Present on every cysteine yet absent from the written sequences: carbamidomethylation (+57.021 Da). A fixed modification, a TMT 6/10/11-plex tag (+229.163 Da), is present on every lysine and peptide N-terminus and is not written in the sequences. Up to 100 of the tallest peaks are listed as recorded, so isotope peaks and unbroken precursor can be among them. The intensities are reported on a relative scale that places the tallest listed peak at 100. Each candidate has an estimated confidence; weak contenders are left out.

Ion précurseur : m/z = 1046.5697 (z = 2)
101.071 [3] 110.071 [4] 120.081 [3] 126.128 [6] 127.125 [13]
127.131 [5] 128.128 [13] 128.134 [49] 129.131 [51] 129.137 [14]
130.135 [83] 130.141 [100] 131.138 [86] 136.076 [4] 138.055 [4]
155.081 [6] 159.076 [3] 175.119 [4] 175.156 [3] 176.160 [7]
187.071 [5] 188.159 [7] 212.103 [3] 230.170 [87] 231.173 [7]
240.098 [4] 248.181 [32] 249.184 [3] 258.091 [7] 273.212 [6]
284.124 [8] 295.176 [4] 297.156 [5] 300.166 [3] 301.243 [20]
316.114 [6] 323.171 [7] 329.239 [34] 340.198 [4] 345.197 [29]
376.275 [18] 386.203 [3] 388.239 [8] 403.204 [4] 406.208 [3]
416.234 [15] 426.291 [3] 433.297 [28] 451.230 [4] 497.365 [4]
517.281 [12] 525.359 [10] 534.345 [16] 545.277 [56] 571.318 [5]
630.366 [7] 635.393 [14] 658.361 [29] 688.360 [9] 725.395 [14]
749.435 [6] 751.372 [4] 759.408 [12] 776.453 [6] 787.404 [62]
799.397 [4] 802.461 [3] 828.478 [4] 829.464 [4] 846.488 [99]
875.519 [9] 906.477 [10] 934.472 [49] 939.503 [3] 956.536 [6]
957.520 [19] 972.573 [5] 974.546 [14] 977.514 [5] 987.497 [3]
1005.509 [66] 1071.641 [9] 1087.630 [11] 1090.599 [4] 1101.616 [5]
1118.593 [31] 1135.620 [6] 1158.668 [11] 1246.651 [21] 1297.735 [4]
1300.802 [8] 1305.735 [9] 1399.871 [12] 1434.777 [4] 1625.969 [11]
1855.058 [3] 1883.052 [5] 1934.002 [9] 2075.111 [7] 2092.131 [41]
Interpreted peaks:
130.141: reporter ion
846.488: y6
230.170: tag ion
131.138: reporter ion
130.135: reporter ion
1005.509: b7
787.404: b5
545.277: b3
129.131: reporter ion
128.134: reporter ion
934.472: b6
2092.131: prec
1118.593: b8
345.197: b1
658.361: b4
433.297: y2
1246.651: b9
957.520: y7-NH3
376.275: y1
534.345: y3
416.234: b2
974.546: y7
129.137: reporter ion
635.393: y4
128.128: reporter ion
127.125: reporter ion
517.281: a3
759.408: a5
1158.668: y9
1087.630: y8
906.477: a6
1305.735: y10
388.239: a2
630.366: a4
231.173: tag ion+i
749.435: y5
956.536: y7-H2O
126.128: reporter ion
977.514: a7
127.131: reporter ion
571.318: y9-NH3^2
1434.777: y11
828.478: y6-H2O
1090.599: a8
829.464: y6-NH3
101.071: imm Q
212.103: int PN
987.497: b7-H2O
159.076: int TG
120.081: imm F
Potential peptides:
1) DAELEFAIQPNTTGK (prob. 99%)
Mods: only the fixed ones | Calculated mass: 2091.1254 Da | Precursor mass error: -0.3 ppm | Share of listed intensity explained: 78% | Backbone bonds with an ion: 14 of 14 | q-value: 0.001 | Order taken from the database: none

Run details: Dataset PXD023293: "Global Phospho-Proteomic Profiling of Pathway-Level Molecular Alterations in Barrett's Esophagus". Organism of origin: Homo sapiens. Digestion was done with trypsin. Instrument of acquisition: Q Exactive HF-X. Fragment m/z values are singly charged equivalents where a charge could be assigned, and as recorded otherwise.